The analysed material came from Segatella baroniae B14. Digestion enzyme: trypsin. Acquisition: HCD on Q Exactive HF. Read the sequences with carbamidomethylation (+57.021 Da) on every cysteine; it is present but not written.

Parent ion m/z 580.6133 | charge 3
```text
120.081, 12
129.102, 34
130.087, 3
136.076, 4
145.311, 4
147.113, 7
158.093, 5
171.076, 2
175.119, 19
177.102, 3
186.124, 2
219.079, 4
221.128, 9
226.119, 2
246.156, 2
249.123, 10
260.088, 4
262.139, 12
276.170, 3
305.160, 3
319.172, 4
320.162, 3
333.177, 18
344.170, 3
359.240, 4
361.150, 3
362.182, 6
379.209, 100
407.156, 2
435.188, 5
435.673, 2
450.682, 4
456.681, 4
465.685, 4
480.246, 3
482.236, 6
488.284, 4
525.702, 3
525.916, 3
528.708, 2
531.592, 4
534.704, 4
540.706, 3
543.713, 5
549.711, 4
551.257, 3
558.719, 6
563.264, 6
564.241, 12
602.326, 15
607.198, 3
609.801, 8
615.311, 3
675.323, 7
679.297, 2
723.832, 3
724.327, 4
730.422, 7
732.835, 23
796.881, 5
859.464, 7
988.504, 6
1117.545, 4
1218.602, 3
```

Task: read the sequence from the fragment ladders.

Precursor m/z 580.6133 at 3+ works out to 1738.818 Da neutral mass.

Stepping through the y ions from the C-terminus, beginning from water plus a proton (19.018):
y1 175.119: +156.101 = R
y2 246.156: +71.037 = A
y3 359.240: +113.084 = L/I
y4 488.284: +129.044 = E
y5 602.326: +114.042 = N
y6 730.422: +128.096 = K
y7 859.464: +129.042 = E
y8 988.504: +129.040 = E
y9 1117.545: +129.041 = E
y10 1218.602: +101.057 = T
MH+ minus the last y ion: 521.22 = a gap that this step does not resolve

The steps fix <gap 521.22>TEEEKNELAR, where a mass stands for residues that they leave open. Each L may be isoleucine.

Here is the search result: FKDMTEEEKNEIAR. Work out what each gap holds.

- FKDM: calculated 521.231, observed 521.22
Peptide mass: 1738.820 Da (calculated).

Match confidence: 99%
Fragment matches: 120.081 (Imm-F), 158.093 (y1-NH3), 175.119 (y1), 246.156 (y2), 276.170 (b2), 359.240 (y3), 488.284 (y4), 531.592 (y13+++), 602.326 (y5), 609.801 (y10++), 675.323 (y11++), 723.832 (y12-H2O++), 724.327 (y12-NH3++), 730.422 (y6), 732.835 (y12++), 796.881 (y13++), 859.464 (y7), 988.504 (y8), 1117.545 (y9), 1218.602 (y10)